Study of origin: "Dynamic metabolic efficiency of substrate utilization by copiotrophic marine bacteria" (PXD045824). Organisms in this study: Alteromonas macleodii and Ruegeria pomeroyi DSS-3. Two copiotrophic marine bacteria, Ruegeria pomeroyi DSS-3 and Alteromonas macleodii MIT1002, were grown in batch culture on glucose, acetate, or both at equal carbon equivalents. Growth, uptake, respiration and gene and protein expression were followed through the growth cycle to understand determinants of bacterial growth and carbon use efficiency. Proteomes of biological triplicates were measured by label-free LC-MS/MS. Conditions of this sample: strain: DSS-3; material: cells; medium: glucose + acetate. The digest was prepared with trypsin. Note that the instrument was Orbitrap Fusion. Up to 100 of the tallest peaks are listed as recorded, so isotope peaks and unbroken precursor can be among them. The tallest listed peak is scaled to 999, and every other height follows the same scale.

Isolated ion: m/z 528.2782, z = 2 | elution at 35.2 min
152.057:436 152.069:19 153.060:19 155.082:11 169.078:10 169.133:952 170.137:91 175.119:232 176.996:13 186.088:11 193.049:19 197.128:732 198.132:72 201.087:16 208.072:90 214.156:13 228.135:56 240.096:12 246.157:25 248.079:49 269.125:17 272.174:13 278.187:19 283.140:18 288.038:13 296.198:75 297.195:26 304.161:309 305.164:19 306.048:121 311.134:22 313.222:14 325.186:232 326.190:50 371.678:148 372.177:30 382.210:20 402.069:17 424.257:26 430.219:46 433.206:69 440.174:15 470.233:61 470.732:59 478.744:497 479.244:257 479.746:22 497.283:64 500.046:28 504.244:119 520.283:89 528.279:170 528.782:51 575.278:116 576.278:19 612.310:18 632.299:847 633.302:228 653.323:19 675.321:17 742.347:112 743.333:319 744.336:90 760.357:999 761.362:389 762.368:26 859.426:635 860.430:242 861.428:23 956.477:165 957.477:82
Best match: VPVQGAAEER
Confidence: 0.99
Calculated mass: 1054.5407 Da; Mass error: +1.1 ppm; Bonds covered: 9 of 9; From protein: ATP-dependent helicase, DEAD/DEAH box family (SPO3098, Q5LNV5); Residues: 776-785; Organism: Ruegeria pomeroyi; Observed mass: 1054.542 Da; Order not fixed by the main ion series: none
Marked peaks: 175.12: y1, 304.16: y2, 433.21: y3, 504.24: y4, 575.28: y5, 632.30: y6, 760.36: y7, 859.43: y8, 430.22: y8²⁺, 956.48: y9, 478.74: y9²⁺, 197.13: b2, 296.20: b3, 424.26: b4, 742.35: y7-H2O, 743.33: y7-NH3, 371.68: y7-H2O²⁺, 470.23: y9-NH3²⁺, 278.19: b3-H2O, 169.13: a2, 528.28: precursor²⁺, 186.09: int(QG), 201.09: int(AE), 228.14: int(VQ), 325.19: int(PVQ), 382.21: int(PVQG), 170.14: a2+i, 198.13: b2+i, 305.16: y2+i, 326.19: int(PVQ)+i, 372.18: y7-H2O²⁺+i, 470.73: y9-NH3²⁺+i, 479.24: y9²⁺+i, 479.75: y9²⁺+2i, 528.78: precursor²⁺+i, 576.28: y5+i, 633.30: y6+i, 744.34: y7-NH3+i, 761.36: y7+i, 762.37: y7+2i, 860.43: y8+i, 861.43: y8+2i, 957.48: y9+i